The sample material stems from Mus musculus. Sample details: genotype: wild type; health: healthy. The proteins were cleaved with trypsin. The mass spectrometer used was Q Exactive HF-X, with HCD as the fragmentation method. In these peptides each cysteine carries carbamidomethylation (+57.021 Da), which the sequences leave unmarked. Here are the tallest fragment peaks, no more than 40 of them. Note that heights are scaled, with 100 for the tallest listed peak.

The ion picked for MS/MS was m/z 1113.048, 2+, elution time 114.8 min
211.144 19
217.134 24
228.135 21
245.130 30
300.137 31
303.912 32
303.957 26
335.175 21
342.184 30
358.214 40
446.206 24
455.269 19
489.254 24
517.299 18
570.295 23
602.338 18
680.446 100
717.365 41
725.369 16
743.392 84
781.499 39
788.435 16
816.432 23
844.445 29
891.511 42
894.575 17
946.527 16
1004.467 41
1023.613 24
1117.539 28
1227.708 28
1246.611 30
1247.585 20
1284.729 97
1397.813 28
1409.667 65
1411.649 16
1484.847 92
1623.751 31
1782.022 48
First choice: FPLMLDVYELCTPELQEK 0.99
Modifications: only the fixed ones
Formula: C101H157N21O31S2
Monoisotopic mass: 2224.0796 Da
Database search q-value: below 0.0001
Species: Mus musculus
Ions assigned: 217.134 (a2) | 245.130 (b2) | 342.184 (internal PLM) | 358.214 (b3) | 455.269 (internal PLML) | 489.254 (b4) | 517.299 (y4) | 570.295 (internal PLMLD) | 602.338 (b5) | 717.365 (b6) | 743.392 (y6) | 788.435 (a7) | 816.432 (b7) | 844.445 (y7) | 1004.467 (y8) | 1117.539 (y9) | 1246.611 (y10) | 1409.667 (y11) | 1623.751 (y13)